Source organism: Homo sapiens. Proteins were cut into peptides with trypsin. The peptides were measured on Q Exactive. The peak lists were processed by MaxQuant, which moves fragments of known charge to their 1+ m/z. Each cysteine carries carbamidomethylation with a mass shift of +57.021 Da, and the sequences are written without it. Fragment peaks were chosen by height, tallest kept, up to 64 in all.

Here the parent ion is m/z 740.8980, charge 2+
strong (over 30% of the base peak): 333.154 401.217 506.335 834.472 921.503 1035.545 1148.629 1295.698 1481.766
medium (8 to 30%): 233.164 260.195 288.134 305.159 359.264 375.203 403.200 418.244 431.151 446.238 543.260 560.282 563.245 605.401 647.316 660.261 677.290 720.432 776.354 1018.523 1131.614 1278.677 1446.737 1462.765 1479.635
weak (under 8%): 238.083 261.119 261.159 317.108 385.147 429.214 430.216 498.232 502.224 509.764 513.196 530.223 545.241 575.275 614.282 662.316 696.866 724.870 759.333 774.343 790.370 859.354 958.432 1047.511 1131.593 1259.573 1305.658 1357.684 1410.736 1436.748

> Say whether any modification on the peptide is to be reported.
None.

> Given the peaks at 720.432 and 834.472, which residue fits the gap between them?
The distance between the peaks is 114.040, which fits the residue mass of asparagine (N), 114.043.

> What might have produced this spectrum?
ANFLNSNDVFVLK
Reliability: secure

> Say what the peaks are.
233.164 internal-FL-CO, 260.195 y2, 261.159 internal-FL, 305.159 a3, 317.108 internal-SND, 333.154 b3, 359.264 y3, 375.203 internal-NFL, 418.244 a4, 429.214 b4-NH3, 431.151 internal-NSND, 446.238 b4, 506.335 y4, 509.764 y9-NH3²⁺, 543.260 b5-NH3, 560.282 b5, 605.401 y5, 647.316 b6, 696.866 y12-NH3²⁺, 720.432 y6, 834.472 y7, 859.354 b8-NH3, 921.503 y8, 958.432 b9-NH3, 1018.523 y9-NH3, 1035.545 y9, 1131.614 y10-NH3, 1148.629 y10, 1278.677 y11-NH3, 1295.698 y11

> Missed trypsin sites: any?
Zero missed sites.

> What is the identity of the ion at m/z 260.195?
Ion y2 is the peak at m/z 260.195: the last 2 residues (LK), charge 1+.